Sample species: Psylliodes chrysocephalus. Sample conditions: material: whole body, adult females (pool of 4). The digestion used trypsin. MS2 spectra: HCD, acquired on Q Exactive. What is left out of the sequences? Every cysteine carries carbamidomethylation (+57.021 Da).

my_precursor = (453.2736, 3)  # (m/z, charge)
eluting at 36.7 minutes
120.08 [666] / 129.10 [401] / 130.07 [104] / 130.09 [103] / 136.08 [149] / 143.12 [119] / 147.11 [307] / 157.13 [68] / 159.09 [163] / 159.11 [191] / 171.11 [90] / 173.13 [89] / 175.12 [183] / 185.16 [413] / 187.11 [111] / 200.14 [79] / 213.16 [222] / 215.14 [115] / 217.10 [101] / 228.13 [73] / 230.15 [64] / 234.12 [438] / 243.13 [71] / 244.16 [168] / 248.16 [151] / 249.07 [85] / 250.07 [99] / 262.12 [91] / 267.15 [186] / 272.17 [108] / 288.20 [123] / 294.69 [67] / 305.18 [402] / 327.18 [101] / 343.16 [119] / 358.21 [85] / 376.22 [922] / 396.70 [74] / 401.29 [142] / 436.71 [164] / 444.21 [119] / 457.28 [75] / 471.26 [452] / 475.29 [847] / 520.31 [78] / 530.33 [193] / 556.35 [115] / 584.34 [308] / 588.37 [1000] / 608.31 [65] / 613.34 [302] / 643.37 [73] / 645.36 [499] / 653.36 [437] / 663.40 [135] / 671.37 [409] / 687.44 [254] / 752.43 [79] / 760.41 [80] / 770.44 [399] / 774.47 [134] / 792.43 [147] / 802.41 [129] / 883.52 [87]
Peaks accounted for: 147.11 (y1); 248.16 (y2); 305.18 (y3); 376.22 (y4); 475.29 (y5); 588.37 (y6); 294.69 (y6^2); 687.44 (y7); 774.47 (y8); 471.26 (b5); 584.34 (b6); 671.37 (b7); 770.44 (b8); 883.52 (b9); 129.10 (y1-H2O); 130.09 (y1-NH3); 230.15 (y2-H2O); 358.21 (y4-H2O); 457.28 (y5-H2O); 653.36 (b7-H2O); 327.18 (b7-H2O^2); 752.43 (b8-H2O); 556.35 (a6); 643.37 (a7); 143.12 (int LG-CO); 159.11 (int SV-CO); 171.11 (int LG); 185.16 (int VL-CO); 187.11 (int SV); 213.16 (int VL); 228.13 (int LGG); 343.16 (int LGGD)
Potential peptides:
- KLGGDISVLVAGTK, probability 99%
Monoisotopic mass: 1356.7977 Da
Precursor mass error: +1.0 ppm
Explained intensity: 62%
Bonds covered: 9 of 13
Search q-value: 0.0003
From protein: Electron transfer flavoprotein subunit alpha (PSYICH_LOCUS4205, A0A9P0CMN7)
Neutral mass: 1356.799 Da
Stretches of unproven order: K1-D5
Probably mixed in: NFDEILR/2 at m/z 453.74, with 175.12 (y1); 262.12 (b2); 288.20 (y2); 401.29 (y3); 530.33 (y4); 645.36 (y5); 792.43 (y6)